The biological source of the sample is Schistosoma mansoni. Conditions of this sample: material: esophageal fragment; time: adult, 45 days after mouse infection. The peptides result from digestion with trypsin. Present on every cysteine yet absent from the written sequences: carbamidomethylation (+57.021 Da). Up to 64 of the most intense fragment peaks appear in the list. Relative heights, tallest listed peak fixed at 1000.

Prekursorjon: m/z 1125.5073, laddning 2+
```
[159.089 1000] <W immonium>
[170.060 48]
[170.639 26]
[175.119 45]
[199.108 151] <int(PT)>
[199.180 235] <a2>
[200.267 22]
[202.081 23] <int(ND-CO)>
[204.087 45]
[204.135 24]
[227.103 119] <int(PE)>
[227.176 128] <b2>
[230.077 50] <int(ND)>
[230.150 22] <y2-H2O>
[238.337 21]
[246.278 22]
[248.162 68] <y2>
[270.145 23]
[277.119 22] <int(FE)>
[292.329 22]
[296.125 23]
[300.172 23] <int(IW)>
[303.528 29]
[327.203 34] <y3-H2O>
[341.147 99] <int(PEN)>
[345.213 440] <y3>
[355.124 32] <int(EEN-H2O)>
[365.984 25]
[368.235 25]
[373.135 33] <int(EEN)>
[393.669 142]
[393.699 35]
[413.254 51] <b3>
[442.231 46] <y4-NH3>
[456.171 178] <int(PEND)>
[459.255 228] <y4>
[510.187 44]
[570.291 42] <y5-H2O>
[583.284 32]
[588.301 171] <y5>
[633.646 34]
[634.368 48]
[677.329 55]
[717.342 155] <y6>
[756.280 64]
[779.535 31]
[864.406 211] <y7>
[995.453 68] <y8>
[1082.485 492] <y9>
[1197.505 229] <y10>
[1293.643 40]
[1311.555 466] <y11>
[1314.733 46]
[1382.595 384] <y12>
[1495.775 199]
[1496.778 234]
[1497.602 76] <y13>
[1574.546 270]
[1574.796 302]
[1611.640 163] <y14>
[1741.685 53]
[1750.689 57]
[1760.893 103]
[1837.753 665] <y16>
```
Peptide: IIWPENDANDSMFEENPTK [0.99]
PTMs: none | Formula: C98H144N24O35S | Calculated monoisotopic mass: 2248.9947 Da | Error: +2.4 ppm | Cleavages seen: 15 of 18 | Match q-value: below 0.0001